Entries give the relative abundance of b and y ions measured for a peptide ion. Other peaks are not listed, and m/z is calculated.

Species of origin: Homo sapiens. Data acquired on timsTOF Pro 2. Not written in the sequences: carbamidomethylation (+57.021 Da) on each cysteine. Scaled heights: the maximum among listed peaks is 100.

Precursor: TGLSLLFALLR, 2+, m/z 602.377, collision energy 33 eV
401.287 42 y3
472.324 38 y4
619.393 100 y5
732.477 96 y6
845.561 38 y7
932.593 77 y8

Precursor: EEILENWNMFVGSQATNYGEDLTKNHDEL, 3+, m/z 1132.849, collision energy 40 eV
372.177 30 b3
485.254 56 y8 2+
485.261 29 b4
542.767 11 y9 2+
614.303 11 b5
635.799 37 y11 2+
717.331 33 y12 2+
728.346 43 b6
860.395 25 y15 2+
996.451 48 y18 2+
1028.468 53 b8
1045.985 100 y19 2+
1119.519 53 y20 2+
1242.061 28 y22 2+
1335.100 12 y23 2+
1392.122 62 y24 2+
1405.646 11 b11
1456.643 76 y25 2+
1462.667 36 b12
1513.185 12 y26 2+
1569.727 11 y27 2+

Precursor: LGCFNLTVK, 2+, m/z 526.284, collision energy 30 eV
246.181 66 y2
331.143 33 b3
347.229 15 y3
460.313 100 y4
574.356 16 y5
592.255 66 b5
721.424 69 y6
881.455 33 y7
938.476 76 y8

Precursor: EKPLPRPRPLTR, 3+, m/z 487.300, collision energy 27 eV
370.232 24 y6 2+
468.282 12 b4
486.303 52 y4
487.798 26 b8 2+
496.809 67 y8 2+
553.351 20 y9 2+
592.867 19 b10 2+
601.878 100 y10 2+
643.391 23 b11 2+
739.457 30 y6

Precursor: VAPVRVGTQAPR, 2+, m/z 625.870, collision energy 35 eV
523.335 63 b5
629.337 38 y6
728.405 100 y7
979.568 33 b10
1076.621 65 b11

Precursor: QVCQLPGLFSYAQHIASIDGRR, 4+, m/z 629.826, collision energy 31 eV
388.165 57 b3
388.242 77 y3
444.257 81 y8 2+
512.786 21 y9 2+
516.224 23 b4
576.815 47 y10 2+
612.334 40 y11 2+
629.308 58 b5
693.865 100 y12 2+
737.381 83 y13 2+
783.382 25 b7
810.916 43 y14 2+
867.458 40 y15 2+
895.968 81 y16 2+
896.466 70 b8
944.495 91 y17 2+

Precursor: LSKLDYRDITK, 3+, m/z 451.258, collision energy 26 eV
248.160 80 y2
329.218 41 b3
398.222 62 y6 2+
455.735 33 y7 2+
476.271 54 y4
496.264 72 b8 2+
512.277 35 y8 2+
552.806 37 b9 2+
557.329 38 b5
576.325 100 y9 2+
619.841 72 y10 2+
795.436 27 y6
910.463 28 y7
991.521 51 b8
1023.547 25 y8